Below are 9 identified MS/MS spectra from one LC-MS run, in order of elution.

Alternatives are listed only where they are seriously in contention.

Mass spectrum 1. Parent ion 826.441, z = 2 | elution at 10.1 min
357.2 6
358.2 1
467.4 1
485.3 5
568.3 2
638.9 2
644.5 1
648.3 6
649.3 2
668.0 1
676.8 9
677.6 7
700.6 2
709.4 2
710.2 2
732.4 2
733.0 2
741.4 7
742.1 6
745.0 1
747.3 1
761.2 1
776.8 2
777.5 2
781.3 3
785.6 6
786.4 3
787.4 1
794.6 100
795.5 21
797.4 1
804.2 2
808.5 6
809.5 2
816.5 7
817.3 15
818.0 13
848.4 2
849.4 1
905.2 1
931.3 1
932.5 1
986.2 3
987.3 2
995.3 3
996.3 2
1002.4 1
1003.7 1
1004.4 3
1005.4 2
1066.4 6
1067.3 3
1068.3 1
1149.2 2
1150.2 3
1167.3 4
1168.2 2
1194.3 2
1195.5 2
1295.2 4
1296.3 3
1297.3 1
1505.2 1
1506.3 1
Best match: VAEGTQAM[+15.9949]TVYKPIK
Est. probability: 99%
Peak identities: {"y4": 485.3, "y7": 848.4, "y8": 995.3, "y9": 1066.4, "y12 2+": 676.8, "y13 2+": 741.4, "y14 2+": 776.8, "b10": 1004.4, "b11": 1167.3, "y13-H2O 2+": 732.4, "b10-H2O": 986.2, "b11-NH3": 1150.2, "precursor-H2O 2+": 817.3, "y7 isotope": 849.4, "y8 isotope": 996.3, "b10 isotope": 1005.4, "y9 isotope": 1067.3, "b11 isotope": 1168.2}

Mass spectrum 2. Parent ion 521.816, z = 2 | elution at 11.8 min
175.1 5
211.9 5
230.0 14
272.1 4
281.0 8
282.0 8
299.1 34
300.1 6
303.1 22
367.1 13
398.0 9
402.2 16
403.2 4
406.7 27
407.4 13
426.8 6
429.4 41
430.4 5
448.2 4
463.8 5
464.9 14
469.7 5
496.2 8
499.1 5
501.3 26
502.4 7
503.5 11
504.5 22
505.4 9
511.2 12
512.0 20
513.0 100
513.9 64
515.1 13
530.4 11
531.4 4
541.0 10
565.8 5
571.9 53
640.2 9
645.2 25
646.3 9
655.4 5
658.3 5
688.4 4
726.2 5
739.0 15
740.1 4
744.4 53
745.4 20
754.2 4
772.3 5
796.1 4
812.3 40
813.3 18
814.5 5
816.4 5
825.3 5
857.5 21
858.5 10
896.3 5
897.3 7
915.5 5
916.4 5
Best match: NALVDKLAAK
Est. probability: 99%
Peak identities: {"y4": 402.2, "y5": 530.4, "y6": 645.2, "y7": 744.4, "y8": 857.5, "y8 2+": 429.4, "y9 2+": 464.9, "b3": 299.1, "b8": 825.3, "y3-NH3": 272.1, "b3-H2O": 281.0, "b3-NH3": 282.0, "b5-NH3": 496.2, "precursor-H2O 2+": 513.0, "y4 isotope": 403.2, "y5 isotope": 531.4, "y6 isotope": 646.3, "y7 isotope": 745.4, "y8 isotope": 858.5}

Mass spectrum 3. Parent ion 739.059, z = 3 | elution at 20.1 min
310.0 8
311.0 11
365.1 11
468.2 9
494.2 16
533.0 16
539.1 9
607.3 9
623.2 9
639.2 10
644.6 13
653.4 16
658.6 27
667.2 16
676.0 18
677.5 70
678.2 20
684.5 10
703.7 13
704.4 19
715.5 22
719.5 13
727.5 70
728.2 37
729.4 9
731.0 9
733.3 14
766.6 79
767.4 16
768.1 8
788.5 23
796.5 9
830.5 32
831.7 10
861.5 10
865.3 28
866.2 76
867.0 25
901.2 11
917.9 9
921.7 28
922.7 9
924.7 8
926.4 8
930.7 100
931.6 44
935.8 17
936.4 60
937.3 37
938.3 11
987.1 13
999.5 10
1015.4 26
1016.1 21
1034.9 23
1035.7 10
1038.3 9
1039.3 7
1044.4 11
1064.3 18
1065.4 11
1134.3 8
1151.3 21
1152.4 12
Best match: ANGLEAKPEQIKAEIEEFAK
Est. probability: 99%
Peak identities: {"y3": 365.1, "y4": 494.2, "y5": 623.2, "y7": 865.3, "y8": 936.4, "y9": 1064.3, "y11 2+": 653.4, "y13 2+": 766.6, "y14 2+": 830.5, "y15 2+": 866.2, "y16 2+": 930.7, "y17 2+": 987.1, "y18 2+": 1015.4, "y18 3+": 677.5, "y19 3+": 715.5, "b10": 1038.3, "b11": 1151.3, "b13 2+": 676.0, "b16 2+": 861.5, "b18 2+": 999.5, "b19 2+": 1034.9, "b6-NH3": 539.1, "y8 isotope": 937.3, "b10 isotope": 1039.3, "y9 isotope": 1065.4, "b11 isotope": 1152.4}

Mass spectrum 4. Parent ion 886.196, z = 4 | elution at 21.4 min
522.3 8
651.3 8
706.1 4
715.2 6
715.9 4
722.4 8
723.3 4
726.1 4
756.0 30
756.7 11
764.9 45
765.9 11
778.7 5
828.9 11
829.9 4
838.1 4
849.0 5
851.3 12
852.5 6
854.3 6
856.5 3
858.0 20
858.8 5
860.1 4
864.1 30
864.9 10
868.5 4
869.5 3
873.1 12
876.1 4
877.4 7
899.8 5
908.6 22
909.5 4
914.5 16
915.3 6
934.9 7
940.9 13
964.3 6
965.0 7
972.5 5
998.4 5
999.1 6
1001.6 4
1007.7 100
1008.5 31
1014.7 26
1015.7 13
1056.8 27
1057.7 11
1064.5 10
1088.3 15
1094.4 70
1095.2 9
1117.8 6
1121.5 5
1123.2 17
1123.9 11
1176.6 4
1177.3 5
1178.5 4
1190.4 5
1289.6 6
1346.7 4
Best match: GAQEQLVGSSKDQTVWTPRPADPELEAEFLSR
Est. probability: 90%
Peak identities: {"y4": 522.3, "y5": 651.3, "y6": 722.4, "y7": 851.3, "y15 2+": 864.1, "y16 2+": 914.5, "y17 2+": 1007.7, "b15 2+": 764.9, "b16 2+": 858.0, "b17 2+": 908.6, "b22 2+": 1176.6, "b24 2+": 1289.6, "b26 3+": 940.9, "b30 3+": 1094.4, "b29 3+ or y18 2+": 1056.8, "y6 isotope": 723.3}

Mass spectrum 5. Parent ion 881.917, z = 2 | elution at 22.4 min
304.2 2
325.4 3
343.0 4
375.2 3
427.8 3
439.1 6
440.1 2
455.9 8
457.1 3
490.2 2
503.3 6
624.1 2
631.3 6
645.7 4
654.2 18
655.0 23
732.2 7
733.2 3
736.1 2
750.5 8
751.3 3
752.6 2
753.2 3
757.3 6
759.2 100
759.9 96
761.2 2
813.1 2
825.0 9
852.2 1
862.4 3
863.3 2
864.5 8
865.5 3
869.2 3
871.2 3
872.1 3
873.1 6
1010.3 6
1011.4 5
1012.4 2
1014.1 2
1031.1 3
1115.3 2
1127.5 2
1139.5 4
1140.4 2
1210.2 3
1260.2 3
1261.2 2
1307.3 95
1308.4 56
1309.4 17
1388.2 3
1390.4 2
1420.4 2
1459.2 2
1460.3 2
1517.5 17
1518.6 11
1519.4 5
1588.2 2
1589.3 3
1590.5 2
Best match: NMPIPAEMFTQQAER
Est. probability: 99%
Peak identities: {"y3": 375.2, "y4": 503.3, "y5": 631.3, "y6": 732.2, "y8": 1010.3, "y9": 1139.5, "y11": 1307.3, "y11 2+": 654.2, "y13": 1517.5, "y13 2+": 759.2, "y14 2+": 825.0, "b3": 343.0, "b4": 455.9, "b6": 624.1, "b7": 753.2, "y7-NH3": 862.4, "y13-H2O 2+": 750.5, "b4-NH3": 439.1, "b10-NH3": 1115.3, "b4-NH3 isotope": 440.1, "b4 isotope": 457.1, "y6 isotope": 733.2, "y7-NH3 isotope": 863.3, "y8 isotope": 1011.4, "y9 isotope": 1140.4, "y11 isotope": 1308.4, "y13 isotope": 1518.6}

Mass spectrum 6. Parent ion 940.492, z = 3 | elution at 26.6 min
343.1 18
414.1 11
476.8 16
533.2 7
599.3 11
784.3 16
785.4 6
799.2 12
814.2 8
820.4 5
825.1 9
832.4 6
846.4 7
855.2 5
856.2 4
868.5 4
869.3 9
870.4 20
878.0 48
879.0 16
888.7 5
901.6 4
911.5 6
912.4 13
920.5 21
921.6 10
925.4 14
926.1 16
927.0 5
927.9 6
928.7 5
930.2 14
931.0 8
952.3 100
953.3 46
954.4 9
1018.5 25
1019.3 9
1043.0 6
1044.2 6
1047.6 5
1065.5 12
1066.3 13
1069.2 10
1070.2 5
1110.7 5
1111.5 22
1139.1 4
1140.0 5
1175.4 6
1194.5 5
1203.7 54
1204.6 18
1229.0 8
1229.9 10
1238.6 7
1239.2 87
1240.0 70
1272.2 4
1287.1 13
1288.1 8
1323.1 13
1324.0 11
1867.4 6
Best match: AGLKPEQIEEVIMGC[+57.0215]VLPAGQGQAPAR
Est. probability: 90%
Peak identities: {"y3": 343.1, "y4": 414.1, "y6": 599.3, "y8": 784.3, "y9": 855.2, "y10": 952.3, "y10 2+": 476.8, "y11": 1065.5, "y11 2+": 533.2, "y18 2+": 927.9, "b11": 1194.5, "b16 2+": 878.0, "b19 2+": 1018.5, "b21 2+": 1111.5, "b22 2+": 1140.0, "b23 2+": 1203.7, "b24 2+": 1239.2, "b26 2+": 1323.1, "b8-NH3": 820.4, "b17-H2O 2+": 925.4, "b16-NH3 2+ or b16-H2O 2+": 869.3, "y8 isotope": 785.4, "y10 isotope": 953.3}

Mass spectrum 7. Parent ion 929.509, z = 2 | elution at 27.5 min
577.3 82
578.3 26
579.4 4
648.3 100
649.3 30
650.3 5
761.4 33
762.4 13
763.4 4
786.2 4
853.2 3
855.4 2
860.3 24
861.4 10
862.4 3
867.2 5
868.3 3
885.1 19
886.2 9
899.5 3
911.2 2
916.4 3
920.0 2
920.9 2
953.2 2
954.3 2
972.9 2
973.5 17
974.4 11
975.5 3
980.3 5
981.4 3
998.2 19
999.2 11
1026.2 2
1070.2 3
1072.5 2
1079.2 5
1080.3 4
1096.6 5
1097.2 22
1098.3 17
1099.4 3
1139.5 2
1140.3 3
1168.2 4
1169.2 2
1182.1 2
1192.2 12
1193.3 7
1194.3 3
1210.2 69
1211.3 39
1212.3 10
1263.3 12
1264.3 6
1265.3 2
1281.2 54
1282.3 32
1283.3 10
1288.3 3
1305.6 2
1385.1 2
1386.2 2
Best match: AALDQADTVIVLAPFASR
Est. probability: 90%
Peak identities: {"y5": 577.3, "y6": 648.3, "y7": 761.4, "y8": 860.3, "y9": 973.5, "y10": 1072.5, "y12": 1288.3, "b8": 786.2, "b9": 885.1, "b10": 998.2, "b11": 1097.2, "b12": 1210.2, "b13": 1281.2, "b9-H2O": 867.2, "b10-H2O": 980.3, "b11-H2O": 1079.2, "b12-H2O": 1192.2, "b13-H2O": 1263.3, "y5 isotope": 578.3, "y6 isotope": 649.3, "y7 isotope": 762.4, "y8 isotope": 861.4, "b9-H2O isotope": 868.3, "b9 isotope": 886.2, "y9 isotope": 974.4, "b10-H2O isotope": 981.4, "b10 isotope": 999.2, "b11 isotope": 1098.3, "b12 isotope": 1211.3, "b13 isotope": 1282.3}

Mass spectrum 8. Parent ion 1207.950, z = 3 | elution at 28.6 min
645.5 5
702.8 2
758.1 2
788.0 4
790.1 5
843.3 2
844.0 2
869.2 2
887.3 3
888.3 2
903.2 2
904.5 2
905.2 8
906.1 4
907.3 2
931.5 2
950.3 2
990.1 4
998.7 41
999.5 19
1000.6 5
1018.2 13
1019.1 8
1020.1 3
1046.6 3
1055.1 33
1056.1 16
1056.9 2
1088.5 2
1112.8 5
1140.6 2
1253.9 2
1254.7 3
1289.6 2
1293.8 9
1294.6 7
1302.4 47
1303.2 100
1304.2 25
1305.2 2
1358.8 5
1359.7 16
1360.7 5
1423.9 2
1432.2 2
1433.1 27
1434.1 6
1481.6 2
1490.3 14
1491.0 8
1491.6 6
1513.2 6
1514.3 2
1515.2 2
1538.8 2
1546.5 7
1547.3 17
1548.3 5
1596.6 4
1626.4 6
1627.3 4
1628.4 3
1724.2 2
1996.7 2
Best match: MLDAVIDFLPSPVDIPPVQGIDENDEEKKLER
Est. probability: 99%
Peak identities: {"y17 2+": 998.7, "y18 2+": 1055.1, "y22 2+": 1253.9, "y23 2+": 1302.4, "y24 2+": 1358.8, "y25 2+": 1433.1, "y26 2+": 1490.3, "y27 2+": 1546.5, "b7": 758.1, "b8": 905.2, "b9": 1018.2, "b15": 1626.4, "b8-H2O": 887.3, "y23-H2O 2+ or y23-NH3 2+": 1293.8, "b8-H2O isotope": 888.3, "b8 isotope": 906.1, "b9 isotope": 1019.1, "b15 isotope": 1627.3}

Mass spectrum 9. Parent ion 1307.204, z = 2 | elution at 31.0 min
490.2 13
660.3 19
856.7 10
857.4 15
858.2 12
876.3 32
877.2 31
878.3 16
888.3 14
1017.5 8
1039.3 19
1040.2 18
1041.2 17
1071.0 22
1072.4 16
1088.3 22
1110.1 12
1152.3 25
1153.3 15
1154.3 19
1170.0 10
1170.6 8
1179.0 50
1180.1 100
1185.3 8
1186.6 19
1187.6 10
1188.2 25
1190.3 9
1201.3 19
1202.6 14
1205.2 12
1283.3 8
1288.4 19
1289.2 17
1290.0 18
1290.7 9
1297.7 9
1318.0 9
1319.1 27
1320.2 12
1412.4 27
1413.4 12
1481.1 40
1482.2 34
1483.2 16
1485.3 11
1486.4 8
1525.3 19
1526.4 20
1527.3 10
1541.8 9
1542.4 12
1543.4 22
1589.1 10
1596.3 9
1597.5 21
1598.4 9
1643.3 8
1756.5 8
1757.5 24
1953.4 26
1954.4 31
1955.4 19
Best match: AMLEDIAILTGGQVIAEEVGLTLEK
Est. probability: 90%
Peak identities: {"y4": 490.2, "y6": 660.3, "y8": 888.3, "y9": 1017.5, "y10": 1088.3, "y11": 1201.3, "y15": 1542.4, "y17": 1756.5, "b8": 857.4, "b12": 1185.3, "b14": 1412.4, "y12-NH3": 1283.3, "b14 isotope": 1413.4}

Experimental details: Peptides were generated by digestion with trypsin. Note that the instrument was LTQ Orbitrap. The fragment scans are low resolution (about ±0.5 m/z).